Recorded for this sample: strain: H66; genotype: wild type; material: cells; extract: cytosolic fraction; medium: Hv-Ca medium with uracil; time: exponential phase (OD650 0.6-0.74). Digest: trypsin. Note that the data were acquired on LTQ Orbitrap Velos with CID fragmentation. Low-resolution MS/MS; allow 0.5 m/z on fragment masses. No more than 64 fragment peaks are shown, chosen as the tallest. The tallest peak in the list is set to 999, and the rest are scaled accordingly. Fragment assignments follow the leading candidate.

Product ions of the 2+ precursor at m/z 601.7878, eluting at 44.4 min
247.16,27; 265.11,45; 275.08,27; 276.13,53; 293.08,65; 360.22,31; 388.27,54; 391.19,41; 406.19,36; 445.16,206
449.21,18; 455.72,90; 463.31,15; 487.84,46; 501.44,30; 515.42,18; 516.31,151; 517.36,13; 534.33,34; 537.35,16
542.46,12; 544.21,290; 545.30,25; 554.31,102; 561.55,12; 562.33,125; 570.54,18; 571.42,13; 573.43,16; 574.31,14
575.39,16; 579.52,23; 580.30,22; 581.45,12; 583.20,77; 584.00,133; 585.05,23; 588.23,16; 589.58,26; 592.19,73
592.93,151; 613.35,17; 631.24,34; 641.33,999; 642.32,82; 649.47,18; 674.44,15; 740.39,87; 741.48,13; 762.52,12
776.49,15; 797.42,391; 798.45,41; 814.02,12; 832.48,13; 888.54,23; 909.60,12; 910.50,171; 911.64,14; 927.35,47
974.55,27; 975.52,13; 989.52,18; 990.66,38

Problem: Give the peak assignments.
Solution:
m/z 641.33: y(5)+
m/z 797.42: y(7)+
m/z 544.21: b(5)-H2O+
m/z 445.16: b(4)-H2O+
m/z 910.50: y(8)+
m/z 592.93: precursor-H2O++
m/z 562.33: b(5)+
m/z 554.31: y(4)+
m/z 455.72: y(8)++
m/z 740.39: y(6)+
m/z 642.32: y(5)+ isotope
m/z 293.08: b(2)+
m/z 388.27: b(3)-H2O+
m/z 927.35: b(8)+
m/z 265.11: a(2)+
m/z 798.45: y(7)+ isotope
m/z 391.19: y(3)+
m/z 406.19: b(3)+
m/z 534.33: a(5)+
m/z 275.08: b(2)-H2O+
m/z 911.64: y(8)+ isotope
m/z 741.48: y(6)+ isotope

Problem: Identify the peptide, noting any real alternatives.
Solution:
* EYIGVSYDTR [99%]